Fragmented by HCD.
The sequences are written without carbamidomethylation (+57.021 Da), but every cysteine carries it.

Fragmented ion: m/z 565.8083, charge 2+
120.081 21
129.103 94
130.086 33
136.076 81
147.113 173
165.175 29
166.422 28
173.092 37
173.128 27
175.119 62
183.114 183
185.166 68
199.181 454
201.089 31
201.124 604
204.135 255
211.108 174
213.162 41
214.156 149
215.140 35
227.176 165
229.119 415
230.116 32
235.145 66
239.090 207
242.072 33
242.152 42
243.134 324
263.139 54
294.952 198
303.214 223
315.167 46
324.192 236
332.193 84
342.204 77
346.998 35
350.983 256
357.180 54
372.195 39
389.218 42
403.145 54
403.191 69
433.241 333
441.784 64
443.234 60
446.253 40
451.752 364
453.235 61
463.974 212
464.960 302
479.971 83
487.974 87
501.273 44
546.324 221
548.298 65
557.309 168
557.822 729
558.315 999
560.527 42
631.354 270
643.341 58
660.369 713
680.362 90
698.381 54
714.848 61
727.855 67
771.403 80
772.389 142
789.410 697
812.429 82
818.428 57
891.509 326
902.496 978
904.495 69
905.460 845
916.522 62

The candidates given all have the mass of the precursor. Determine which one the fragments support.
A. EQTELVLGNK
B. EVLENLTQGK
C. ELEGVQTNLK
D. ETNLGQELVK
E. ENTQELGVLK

Answer: B, EVLENLTQGK.

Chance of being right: 99%
Identified fragments:
147.11 y1
204.14 y2
332.19 y3
433.24 y4
546.32 y5
660.37 y6
789.41 y7
902.50 y8
451.75 y8++
229.12 b2
342.20 b3
698.38 b6
129.10 y1-H2O
130.09 y1-NH3
315.17 y3-NH3
643.34 y6-NH3
771.40 y7-H2O
772.39 y7-NH3
443.23 y8-NH3++
211.11 b2-H2O
324.19 b3-H2O
453.24 b4-H2O
680.36 b6-H2O
201.12 a2
185.17 int VL-CO
213.16 int VL
215.14 int LT
230.12 int TQ
243.13 int LE
357.18 int LEN